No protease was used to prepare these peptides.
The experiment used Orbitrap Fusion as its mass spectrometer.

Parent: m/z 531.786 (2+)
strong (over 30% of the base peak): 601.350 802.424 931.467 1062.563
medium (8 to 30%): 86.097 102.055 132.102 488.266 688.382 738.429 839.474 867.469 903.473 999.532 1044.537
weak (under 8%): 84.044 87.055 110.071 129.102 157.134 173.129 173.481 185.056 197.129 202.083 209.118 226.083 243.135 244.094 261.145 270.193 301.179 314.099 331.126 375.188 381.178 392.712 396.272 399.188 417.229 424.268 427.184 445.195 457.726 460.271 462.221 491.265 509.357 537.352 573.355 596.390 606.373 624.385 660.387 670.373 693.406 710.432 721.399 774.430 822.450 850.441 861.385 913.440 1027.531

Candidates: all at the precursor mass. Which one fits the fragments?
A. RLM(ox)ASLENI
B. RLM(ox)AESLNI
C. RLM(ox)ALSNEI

Answer: C, RLM(ox)ALSNEI.

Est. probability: 0.99
Marked peaks: imm E-18 84.04, imm L/I 86.10, imm N 87.06, imm E 102.06, y1 132.10, int. SN 202.08, int. NE-18 226.08, y2-18 243.14, int. NE 244.09, y2 261.15, b2 270.19, b5^2 301.18, int. SNE 331.13, y3 375.19, b7-18^2 392.71, b3 417.23, b4-64 424.27, y4-17 445.20, b8-17^2 457.73, a4 460.27, y4 462.22, b4 488.27, b5-64 537.35, a5 573.36, b5 601.35, b6-64 624.39, a6 660.39, b6-18 670.37, b6 688.38, b7-64 738.43, a7 774.43, b7 802.42, b8-64 867.47, a8 903.47, b8 931.47, p 1062.56